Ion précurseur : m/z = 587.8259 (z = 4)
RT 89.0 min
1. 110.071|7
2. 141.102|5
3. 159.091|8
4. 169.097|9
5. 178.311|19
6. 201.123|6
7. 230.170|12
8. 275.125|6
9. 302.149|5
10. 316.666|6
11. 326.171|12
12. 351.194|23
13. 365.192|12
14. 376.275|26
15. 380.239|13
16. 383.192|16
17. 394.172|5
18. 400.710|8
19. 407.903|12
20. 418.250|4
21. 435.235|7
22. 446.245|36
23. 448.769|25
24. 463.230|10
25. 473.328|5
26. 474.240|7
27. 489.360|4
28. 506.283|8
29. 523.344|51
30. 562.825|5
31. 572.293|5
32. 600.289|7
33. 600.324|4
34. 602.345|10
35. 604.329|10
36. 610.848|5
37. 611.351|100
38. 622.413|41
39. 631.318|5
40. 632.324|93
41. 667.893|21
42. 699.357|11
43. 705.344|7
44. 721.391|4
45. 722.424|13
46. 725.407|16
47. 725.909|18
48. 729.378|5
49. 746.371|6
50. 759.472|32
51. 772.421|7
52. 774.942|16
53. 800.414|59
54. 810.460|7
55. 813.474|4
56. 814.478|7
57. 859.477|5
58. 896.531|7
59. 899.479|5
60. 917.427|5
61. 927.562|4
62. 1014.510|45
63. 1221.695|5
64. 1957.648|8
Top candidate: [+229.1629]-SEWPAVDIPLDHHVFK[+229.1629] 99%
Formula: C105[13C]8H168N24[15N]2O28
Mass error: +0.6 ppm
Intensity explained: 81%
Observed mass: 2347.274 Da
Stretches of unproven order: S1-E2
Peak identities:
y8^2	611.351
b3	632.324
b5	800.414
y2	523.344
b7	1014.510
y3	622.413
b2	446.245
y4	759.472
y1	376.275
y5^2	448.769
y9^2	667.893
y10^2 iso1	725.909
internal PAVD	383.192
y10^2	725.407
y11^2	774.942
y4^2	380.239
intact tag	230.170
internal DIP	326.171
y8^3	407.903
internal PLDHHV	699.357
y8-H2O^2	602.345
a3	604.329
internal PLDH	463.230
internal PA	169.097
y6^2	506.283
imm(W)	159.091
y12^2	810.460
internal PLDHH	600.289
a5	772.421
y5	896.531
imm(H)	110.071
internal HH	275.125
y7^2	562.825
y8	1221.695
b6	899.479
internal PA-CO	141.102
b4	729.378
a2	418.250

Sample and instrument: The material is from Arabidopsis thaliana. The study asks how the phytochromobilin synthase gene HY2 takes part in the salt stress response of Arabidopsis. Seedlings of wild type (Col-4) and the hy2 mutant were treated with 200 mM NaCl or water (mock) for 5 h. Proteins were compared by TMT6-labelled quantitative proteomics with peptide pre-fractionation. Recorded for this sample: strain: Col-4; material: seedlings; genotype: wild type; medium: half-strength Murashige and Skoog, 1% sucrose, agar; fraction: 5. The protease used was trypsin. Fragment spectra were generated by HCD and measured on Orbitrap Fusion Lumos.